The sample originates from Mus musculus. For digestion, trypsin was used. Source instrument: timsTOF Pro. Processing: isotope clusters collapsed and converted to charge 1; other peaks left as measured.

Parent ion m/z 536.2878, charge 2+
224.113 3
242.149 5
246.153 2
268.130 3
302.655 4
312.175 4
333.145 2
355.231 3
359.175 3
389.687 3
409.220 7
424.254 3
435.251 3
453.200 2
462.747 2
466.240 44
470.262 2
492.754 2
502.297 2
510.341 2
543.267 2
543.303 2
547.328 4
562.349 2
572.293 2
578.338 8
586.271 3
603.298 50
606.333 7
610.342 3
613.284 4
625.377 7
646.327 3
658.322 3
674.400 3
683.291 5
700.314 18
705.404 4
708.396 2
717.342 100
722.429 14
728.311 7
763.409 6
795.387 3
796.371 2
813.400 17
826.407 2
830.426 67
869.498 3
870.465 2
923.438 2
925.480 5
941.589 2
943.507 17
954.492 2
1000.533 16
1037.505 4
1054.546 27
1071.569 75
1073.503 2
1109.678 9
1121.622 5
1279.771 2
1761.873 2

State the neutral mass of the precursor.
Applying (m/z − 1.00728) × 2 yields 1070.561 Da.

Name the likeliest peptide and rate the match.
#1 AGIINHGYAR (confident, 99%)

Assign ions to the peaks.
242.149,b3+
246.153,y2+
355.231,b4+
359.175,y6++
409.220,y3+
466.240,y4+
578.338,a6+
586.271,y5-NH3+
603.298,y5+
606.333,b6+
646.327,b7-NH3+
700.314,y6-NH3+
717.342,y6+
813.400,y7-NH3+
826.407,b8+
830.426,y7+
943.507,y8+
1000.533,y9+
1071.569,parent+

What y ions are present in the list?
y2, y3, y4, y5, y6, y7, y8 and y9.

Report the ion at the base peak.
m/z: 717.342 | Ion: y6+ | Description: the last 6 residues (NHGYAR), charge 1+